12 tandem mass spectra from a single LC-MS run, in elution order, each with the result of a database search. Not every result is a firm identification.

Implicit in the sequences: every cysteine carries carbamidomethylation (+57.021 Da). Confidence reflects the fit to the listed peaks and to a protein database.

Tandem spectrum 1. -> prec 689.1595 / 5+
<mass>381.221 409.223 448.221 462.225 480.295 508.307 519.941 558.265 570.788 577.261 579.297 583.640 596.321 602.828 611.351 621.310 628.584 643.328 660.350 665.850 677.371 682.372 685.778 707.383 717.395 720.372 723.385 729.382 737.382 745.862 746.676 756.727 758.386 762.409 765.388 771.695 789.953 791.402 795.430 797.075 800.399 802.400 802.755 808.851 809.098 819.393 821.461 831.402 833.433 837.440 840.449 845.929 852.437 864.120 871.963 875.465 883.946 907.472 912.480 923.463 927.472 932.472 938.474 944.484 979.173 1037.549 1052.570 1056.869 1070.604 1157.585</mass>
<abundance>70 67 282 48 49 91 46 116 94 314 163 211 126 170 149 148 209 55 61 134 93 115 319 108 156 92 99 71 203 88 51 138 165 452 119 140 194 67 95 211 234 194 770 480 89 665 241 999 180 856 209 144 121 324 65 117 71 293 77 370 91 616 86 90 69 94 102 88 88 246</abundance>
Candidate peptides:
1. LTGHVNTEALPSRNVSHLKTEPQLELEWDK 90%
Order taken from the database: L1-H4, V5-T7, P11-V15, S16-H17, K19-E21, P22-Q23, E25-L26, W28-K30
What each peak is:
b4: 409.223
y3: 448.221
b9++: 462.225
int. HLKT: 480.295
y9-NH3++: 570.788
y4: 577.261
y9++: 579.297
b7: 723.385
b14-NH3++: 737.382
y12++: 758.386
b21+++: 762.409
b15++: 795.430
y20+++: 802.755
y6: 819.393
b23+++: 837.440
y21+++: 840.449
b8: 852.437
y22+++: 864.120
b17++: 907.472
b9: 923.463
y7: 932.472
y9: 1157.585

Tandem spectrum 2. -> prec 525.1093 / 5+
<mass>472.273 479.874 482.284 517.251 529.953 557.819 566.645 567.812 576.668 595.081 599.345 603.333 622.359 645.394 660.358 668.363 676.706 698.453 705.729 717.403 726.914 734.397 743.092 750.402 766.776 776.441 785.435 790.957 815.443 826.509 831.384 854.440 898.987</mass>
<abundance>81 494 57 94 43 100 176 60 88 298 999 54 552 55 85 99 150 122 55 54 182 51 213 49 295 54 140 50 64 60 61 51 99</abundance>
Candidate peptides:
1. IIPALKEEFKYVNIHQVPKVQK 90%
From protein: Large ribosomal subunit protein uL5c (RPL5, O04603); Order taken from the database: L5-E8, V12-I14, V17-K22
What each peak is:
y20^5: 479.874
y8++: 482.284
y14+++: 576.668
b15+++: 599.345
y11++: 645.394
int. PALKEE: 668.363
y6: 698.453
y12++: 726.914
y18+++: 743.092
y19+++: 766.776
y13++: 790.957
y7: 826.509

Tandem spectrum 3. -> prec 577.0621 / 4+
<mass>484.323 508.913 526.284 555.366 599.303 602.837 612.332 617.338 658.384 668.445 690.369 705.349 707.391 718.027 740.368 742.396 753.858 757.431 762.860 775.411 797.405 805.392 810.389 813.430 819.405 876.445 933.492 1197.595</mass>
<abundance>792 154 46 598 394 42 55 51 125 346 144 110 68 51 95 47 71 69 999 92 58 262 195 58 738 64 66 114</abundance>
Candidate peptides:
1. SKRGNFKDTYPDDLLAPVLR 90%
From protein: 3-ketoacyl-CoA thiolase 2, peroxisomal (PED1, Q56WD9); Order taken from the database: S1-F6, K7-D8, T9-Y10, P11-D12, P17-R20
What each peak is:
y4: 484.323
b13+++: 508.913
y5: 555.366
b10++: 599.303
y6: 668.445
b6: 690.369
b12++: 705.349
b13-H2O++: 753.858
b13++: 762.860
b14-H2O++: 810.389
b14++: 819.405
b8: 933.492
b10: 1197.595

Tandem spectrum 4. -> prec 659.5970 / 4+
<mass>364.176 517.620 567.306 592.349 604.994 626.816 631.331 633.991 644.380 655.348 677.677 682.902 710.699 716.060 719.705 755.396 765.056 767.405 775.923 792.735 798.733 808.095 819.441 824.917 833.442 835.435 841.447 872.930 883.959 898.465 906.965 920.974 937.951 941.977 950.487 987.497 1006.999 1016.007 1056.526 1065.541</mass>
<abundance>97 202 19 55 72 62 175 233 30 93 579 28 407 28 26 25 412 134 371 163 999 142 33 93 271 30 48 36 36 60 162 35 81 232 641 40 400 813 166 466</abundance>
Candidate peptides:
1. LKTYVMSFDGETLQRYATIRSR 90%
Order taken from the database: G10-E11, T12-R22
What each peak is:
y13+++: 517.620
y9-NH3++: 567.306
y15+++: 604.994
y21++++: 631.331
y16+++: 633.991
prec-NH3++++: 655.348
y17+++: 677.677
y11++: 682.902
y18+++: 710.699
y19+++: 765.056
y13-NH3++: 767.405
y13++: 775.923
y20+++: 798.733
y14-NH3++: 824.917
y14++: 833.442
y21+++: 841.447
y15-NH3++: 898.465
y15++: 906.965
y16-NH3++: 941.977
y16++: 950.487
y17-H2O++: 1006.999
y17++: 1016.007
y18-H2O++: 1056.526
y18++: 1065.541

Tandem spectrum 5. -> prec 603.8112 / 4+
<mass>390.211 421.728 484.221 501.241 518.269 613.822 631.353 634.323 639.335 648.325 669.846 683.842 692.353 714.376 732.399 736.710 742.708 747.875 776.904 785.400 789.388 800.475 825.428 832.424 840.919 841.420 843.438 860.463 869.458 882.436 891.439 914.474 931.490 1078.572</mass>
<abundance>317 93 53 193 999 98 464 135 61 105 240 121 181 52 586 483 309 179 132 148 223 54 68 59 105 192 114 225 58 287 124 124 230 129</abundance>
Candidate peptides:
1. SVSDADIRKYQAFAQTLQQSR 90%
Order taken from the database: S1-V2, S3-Y10, Q11-A12, Q19-R21
What each peak is:
y3: 390.211
y7-H2O++: 421.728
y4-NH3: 501.241
y4: 518.269
y5: 631.353
y11++: 639.335
y6-H2O: 714.376
y6: 732.399
y19+++: 742.708
b14++: 776.904
b15-NH3++: 832.424
b15++: 840.919
b15++ iso1: 841.420
y7-NH3: 843.438
y7: 860.463
b16-H2O++: 882.436
b16++: 891.439
y8-NH3: 914.474
y8: 931.490
y9: 1078.572

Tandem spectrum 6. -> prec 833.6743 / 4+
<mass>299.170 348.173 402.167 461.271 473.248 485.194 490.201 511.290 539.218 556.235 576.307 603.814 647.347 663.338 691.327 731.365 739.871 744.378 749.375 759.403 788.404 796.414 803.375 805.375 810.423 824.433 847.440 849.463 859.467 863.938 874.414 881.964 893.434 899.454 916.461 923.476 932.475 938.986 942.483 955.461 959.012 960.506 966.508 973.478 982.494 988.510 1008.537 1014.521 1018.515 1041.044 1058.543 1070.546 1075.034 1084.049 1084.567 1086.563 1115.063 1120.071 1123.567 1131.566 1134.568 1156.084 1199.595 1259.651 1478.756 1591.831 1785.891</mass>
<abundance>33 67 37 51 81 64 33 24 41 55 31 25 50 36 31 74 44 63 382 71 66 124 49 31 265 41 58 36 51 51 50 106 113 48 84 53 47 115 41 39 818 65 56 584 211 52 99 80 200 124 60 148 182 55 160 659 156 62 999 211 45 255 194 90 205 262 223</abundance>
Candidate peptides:
1. VAQGKYYYLPNASDAVISATTRDALSDLKNS 90%
Order taken from the database: V1-Q3, G4-Y6, N11-A12, D14-V16, S18-D23, A24-L25, L28-S31
What each peak is:
b3: 299.170
y4: 461.271
int. PNASDA: 556.235
y5: 576.307
b6: 647.347
y6: 663.338
y14-NH3++: 731.365
y14++: 739.871
y22+++: 749.375
y7-NH3: 759.403
y15++: 796.414
b7: 810.423
y8: 847.440
y18++: 938.986
b8-H2O: 955.461
b8: 973.478
y19++: 982.494
y21++: 1075.034
b9: 1086.563
y22-NH3++: 1115.063
y22++: 1123.567
y14: 1478.756
y15: 1591.831

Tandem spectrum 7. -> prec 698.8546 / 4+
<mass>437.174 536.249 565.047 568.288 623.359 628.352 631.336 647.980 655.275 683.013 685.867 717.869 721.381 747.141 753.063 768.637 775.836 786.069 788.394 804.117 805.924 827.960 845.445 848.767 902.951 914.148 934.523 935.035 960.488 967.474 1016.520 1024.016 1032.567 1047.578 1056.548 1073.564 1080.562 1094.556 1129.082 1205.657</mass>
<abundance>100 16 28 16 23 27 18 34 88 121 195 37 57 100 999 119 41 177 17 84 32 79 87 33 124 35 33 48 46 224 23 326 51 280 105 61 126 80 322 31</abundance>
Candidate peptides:
1. SYWVPLIEDSCKQILDAARNTNAK 90%
From protein: Small ribosomal subunit protein uS10c (RPS10, Q9LK61); Order taken from the database: S1-W3, D9-I14, A17-K24
What each peak is:
b3: 437.174
b4: 536.249
y18+++: 683.013
y20+++: 753.063
y21+++: 786.069
y8: 845.445
y16++: 902.951
y9: 960.488
y17++: 967.474
y18++: 1024.016
y10-NH3: 1056.548
y10: 1073.564
y19++: 1080.562
y20++: 1129.082

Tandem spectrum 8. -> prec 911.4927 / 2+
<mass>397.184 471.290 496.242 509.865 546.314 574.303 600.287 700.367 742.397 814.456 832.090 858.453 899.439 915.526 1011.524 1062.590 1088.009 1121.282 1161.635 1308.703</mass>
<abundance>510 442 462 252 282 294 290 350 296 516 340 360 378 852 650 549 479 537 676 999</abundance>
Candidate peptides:
1. SVGGGGVFVFTKSQPLEL 90%
Order taken from the database: S1-V7, K12-Q14, P15-L18
What each peak is:
b6-H2O: 397.184
y4: 471.290
b7-H2O: 496.242
b9-H2O: 742.397
y7: 814.456
y8: 915.526
y9: 1062.590
y10: 1161.635
y11: 1308.703

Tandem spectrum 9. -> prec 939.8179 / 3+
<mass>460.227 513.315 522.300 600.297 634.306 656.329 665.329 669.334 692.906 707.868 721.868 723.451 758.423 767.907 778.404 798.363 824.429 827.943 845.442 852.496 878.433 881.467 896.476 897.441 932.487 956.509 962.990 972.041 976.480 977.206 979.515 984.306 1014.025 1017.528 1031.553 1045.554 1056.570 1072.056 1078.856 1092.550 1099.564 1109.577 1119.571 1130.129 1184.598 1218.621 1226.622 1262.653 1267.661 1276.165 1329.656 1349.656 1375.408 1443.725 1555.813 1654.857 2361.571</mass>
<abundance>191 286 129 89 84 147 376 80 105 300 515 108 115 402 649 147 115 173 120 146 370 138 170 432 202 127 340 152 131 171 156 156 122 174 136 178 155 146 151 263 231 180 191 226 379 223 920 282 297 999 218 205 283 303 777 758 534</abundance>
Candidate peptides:
1. LRKDPLESMDSGILVTEKFYEVFT 90%
Order taken from the database: L1-D4, P5-L6, S8-G12, T16-E21, F23-T24
What each peak is:
b4: 513.315
b12-H2O++: 656.329
b12++: 665.329
b13++: 721.868
b6: 723.451
b14++: 778.404
b15++: 827.943
b7: 852.496
b19-NH3++: 1072.056
b21++: 1226.622
b22-NH3++: 1267.661
b22++: 1276.165
b12: 1329.656
b14: 1555.813
b15: 1654.857

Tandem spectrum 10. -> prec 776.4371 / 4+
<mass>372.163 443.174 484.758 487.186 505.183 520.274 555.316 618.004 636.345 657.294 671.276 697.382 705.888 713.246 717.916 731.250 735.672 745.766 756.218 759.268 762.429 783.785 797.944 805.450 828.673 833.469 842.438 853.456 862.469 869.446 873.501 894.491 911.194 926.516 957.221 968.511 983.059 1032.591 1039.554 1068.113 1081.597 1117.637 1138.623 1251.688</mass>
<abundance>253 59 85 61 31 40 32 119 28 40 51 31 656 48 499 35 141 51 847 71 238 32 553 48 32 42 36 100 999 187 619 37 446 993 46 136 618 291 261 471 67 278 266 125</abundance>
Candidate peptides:
1. YAHIGDVIVAVIKEAIPNTPLERSEVIR 90%
From protein: Large ribosomal subunit protein uL14c (rpl14, P56792); Order taken from the database: G5-D6, V7-I8, P17-R28
What each peak is:
b3: 372.163
b9++: 484.758
b10++: 520.274
y16+++: 618.004
b6: 657.294
y12-NH3++: 697.382
y12++: 705.888
y26++++: 717.916
y27++++: 735.672
y13++: 762.429
y14++: 797.944
y15-H2O++: 853.456
y15++: 862.469
b8: 869.446
y24+++: 873.501
y25+++: 911.194
y16++: 926.516
b9: 968.511
y17++: 983.059
y18++: 1032.591
b10: 1039.554
y19++: 1068.113
y9-NH3: 1081.597
y20++: 1117.637
b11: 1138.623
b12: 1251.688

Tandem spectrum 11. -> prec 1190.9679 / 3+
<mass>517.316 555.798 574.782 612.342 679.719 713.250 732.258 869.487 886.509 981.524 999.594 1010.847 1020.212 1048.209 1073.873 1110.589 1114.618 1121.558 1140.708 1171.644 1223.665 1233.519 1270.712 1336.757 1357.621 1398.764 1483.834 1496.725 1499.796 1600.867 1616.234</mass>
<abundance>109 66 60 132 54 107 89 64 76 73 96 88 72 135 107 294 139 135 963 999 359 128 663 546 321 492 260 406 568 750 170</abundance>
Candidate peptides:
1. IVGGLGGRAAEEIIFGDSEVTTGAVGDLQQITGLAR 90%
Order taken from the database: I1-E12, G16-V20, G23-A24, Q29-R36
What each peak is:
b12++: 555.798
b13++: 612.342
y8-NH3: 869.487
y8: 886.509
y9: 999.594
b12: 1110.589
y10: 1114.618
y11: 1171.644
b13: 1223.665
y12: 1270.712
b14: 1336.757
y14: 1398.764
b15: 1483.834
y16: 1600.867

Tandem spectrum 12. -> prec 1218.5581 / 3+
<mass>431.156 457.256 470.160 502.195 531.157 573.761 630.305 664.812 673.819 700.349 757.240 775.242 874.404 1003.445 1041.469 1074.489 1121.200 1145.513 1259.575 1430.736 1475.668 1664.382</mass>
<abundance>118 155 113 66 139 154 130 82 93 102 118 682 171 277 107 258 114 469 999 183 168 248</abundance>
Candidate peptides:
1. (ac)-MEGAADQTTKALSELAMDSSTTLNAAESSAGDGAGPR 80%
2. MEGAADQTTK(ac)ALSELAMDSSTTLNAAESSAGDGAGPR 5%
From protein: Lysine--tRNA ligase, cytoplasmic (At3g11710, Q9ZPI1)
What each peak is (top candidate):
b4: 431.156
y5: 457.256
b5: 502.195
b11++: 573.761
b12++: 630.305
b13-H2O++: 664.812
b13++: 673.819
y8: 700.349
y10: 874.404
y11: 1003.445
y12: 1074.489
y13: 1145.513
b12: 1259.575
b14: 1475.668

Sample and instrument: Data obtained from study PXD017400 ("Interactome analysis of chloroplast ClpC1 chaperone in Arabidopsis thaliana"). The sample was sourced from Arabidopsis thaliana. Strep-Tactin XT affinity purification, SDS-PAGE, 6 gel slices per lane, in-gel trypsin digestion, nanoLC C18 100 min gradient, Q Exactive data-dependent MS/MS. The sample: material: rosette leaf, StrepTactin affinity eluate. Digestion enzyme: trypsin. MS used: Q Exactive.